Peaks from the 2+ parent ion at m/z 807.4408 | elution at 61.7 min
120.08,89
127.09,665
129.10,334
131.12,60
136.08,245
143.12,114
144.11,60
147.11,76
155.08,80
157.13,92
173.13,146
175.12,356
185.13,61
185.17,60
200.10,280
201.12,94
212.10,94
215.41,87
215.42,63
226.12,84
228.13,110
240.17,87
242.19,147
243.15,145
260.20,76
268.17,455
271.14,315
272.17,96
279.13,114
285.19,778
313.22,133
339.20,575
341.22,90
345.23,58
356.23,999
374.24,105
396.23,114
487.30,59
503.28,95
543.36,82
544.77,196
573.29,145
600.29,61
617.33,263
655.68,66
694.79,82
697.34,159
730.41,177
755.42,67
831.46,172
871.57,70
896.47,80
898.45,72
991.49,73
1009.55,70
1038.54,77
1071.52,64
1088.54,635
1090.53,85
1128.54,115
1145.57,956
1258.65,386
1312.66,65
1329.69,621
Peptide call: IK[Carbamyl]ALGPC[Carbamidomethyl]TLNENLK
Confidence: 0.90
Matched intensity: 69%
Source protein: Hydrogenase iron-sulfur subunit (vhcD, A0A2L1C8B3)
Measured neutral mass: 1612.867 Da
Ion assignments:
internal-GP-CO 127.09
y1-H2O+ 129.10
y1+ 147.11
internal-GP 155.08
internal-AL-CO 157.13
internal-AL 185.13
internal-LN 228.13
y2-H2O+ 242.19
internal-K[Carbamyl]A 243.15
y2+ 260.20
b2-NH3+ 268.17
b2+ 285.19
b3-NH3+ 339.20
b3+ 356.23
y3+ 374.24
y4+ 503.28
y9++ 544.77
y10++ 573.29
y5+ 617.33
y6+ 730.41
y7+ 831.46
y8+ 991.49
y9-NH3+ 1071.52
y9+ 1088.54
y10-NH3+ 1128.54
y10+ 1145.57
y11+ 1258.65
y12-NH3+ 1312.66
y12+ 1329.69

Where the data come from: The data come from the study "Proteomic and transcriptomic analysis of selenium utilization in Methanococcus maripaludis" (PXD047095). The sample is from Methanococcus maripaludis. Conditions of this sample: strain: JJ (DSM 2067); genome: CP026606; material: cells; medium: McSe medium. Enzyme used for proteolysis: trypsin. Instrument: Q Exactive, HCD.